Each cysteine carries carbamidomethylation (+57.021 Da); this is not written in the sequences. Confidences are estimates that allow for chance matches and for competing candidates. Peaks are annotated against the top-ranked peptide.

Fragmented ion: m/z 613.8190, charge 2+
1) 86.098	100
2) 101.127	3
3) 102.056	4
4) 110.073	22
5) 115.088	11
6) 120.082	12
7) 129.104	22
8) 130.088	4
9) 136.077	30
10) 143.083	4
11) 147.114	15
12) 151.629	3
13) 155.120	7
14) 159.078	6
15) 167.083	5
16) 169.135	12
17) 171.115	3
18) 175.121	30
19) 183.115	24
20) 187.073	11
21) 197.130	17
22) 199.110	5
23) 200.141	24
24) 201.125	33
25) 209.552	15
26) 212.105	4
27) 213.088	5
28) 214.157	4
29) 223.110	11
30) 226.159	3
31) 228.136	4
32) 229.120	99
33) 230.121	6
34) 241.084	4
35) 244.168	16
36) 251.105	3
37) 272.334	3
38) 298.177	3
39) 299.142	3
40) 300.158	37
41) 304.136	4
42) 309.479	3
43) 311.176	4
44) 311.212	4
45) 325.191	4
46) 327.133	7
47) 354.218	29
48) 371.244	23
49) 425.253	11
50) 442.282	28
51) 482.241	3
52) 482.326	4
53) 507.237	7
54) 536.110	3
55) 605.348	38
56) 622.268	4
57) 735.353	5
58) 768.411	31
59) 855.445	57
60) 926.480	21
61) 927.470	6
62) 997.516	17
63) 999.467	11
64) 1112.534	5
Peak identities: none made
Hits: no reliable match

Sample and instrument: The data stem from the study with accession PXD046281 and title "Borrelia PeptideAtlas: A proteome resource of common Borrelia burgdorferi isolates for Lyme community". This sample is of Borreliella burgdorferi origin. Experimental condition: strain: B31; time: stationary phase; method: Q Exactive.